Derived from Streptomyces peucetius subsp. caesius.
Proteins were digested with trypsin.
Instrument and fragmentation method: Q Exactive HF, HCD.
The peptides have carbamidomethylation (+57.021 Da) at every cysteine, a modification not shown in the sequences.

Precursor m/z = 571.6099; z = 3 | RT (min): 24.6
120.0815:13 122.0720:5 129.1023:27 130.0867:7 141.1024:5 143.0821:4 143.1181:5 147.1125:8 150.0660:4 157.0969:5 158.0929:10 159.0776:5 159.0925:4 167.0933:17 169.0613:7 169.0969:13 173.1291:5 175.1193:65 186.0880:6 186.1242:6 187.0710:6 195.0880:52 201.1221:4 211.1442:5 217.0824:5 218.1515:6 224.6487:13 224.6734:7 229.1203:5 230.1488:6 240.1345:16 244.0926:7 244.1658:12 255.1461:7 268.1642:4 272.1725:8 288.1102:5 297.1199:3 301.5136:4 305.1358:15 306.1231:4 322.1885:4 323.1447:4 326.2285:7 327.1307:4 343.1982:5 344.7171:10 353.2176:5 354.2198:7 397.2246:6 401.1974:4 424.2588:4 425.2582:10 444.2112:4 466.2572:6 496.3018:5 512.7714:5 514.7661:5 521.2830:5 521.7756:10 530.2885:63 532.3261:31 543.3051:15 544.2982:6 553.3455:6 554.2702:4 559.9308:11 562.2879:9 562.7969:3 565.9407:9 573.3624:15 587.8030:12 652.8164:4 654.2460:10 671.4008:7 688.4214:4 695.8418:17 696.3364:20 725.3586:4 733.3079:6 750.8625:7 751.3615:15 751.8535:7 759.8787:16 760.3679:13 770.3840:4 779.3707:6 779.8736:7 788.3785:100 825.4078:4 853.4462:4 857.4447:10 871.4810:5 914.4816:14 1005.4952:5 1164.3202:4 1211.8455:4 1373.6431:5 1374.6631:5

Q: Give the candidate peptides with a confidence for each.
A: HGQSEDQGGERPLFR, probability 0.99

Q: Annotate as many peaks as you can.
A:
  175.1193 y_1
  322.1885 y_2
  532.3261 y_4
  688.4214 y_5
  344.7171 y_5++
  466.2572 y_8++
  530.2885 y_9++
  587.8030 y_10++
  695.8418 y_12++
  759.8787 y_13++
  788.3785 y_14++
  195.0880 b_2
  323.1447 b_3
  654.2460 b_6
  158.0929 y_1-NH3
  671.4008 y_5-NH3
  914.4816 y_8-NH3
  521.2830 y_9-H2O++
  521.7756 y_9-NH3++
  750.8625 y_13-H2O++
  751.3615 y_13-NH3++
  779.3707 y_14-H2O++
  779.8736 y_14-NH3++
  305.1358 b_3-H2O
  306.1231 b_3-NH3
  167.0933 a_2
  565.9407 p-NH3+++
  159.0776 internal GE-CO
  169.0613 internal GE-H2O
  186.0880 internal GQ
  187.0710 internal GE
  211.1442 internal PL
  217.0824 internal SE
  244.0926 internal DQ
  120.0815 F immonium

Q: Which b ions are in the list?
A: b2, b3 and b6.

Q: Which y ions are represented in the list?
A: y1, y2, y4, y5, y8, y9, y10, y12, y13 and y14.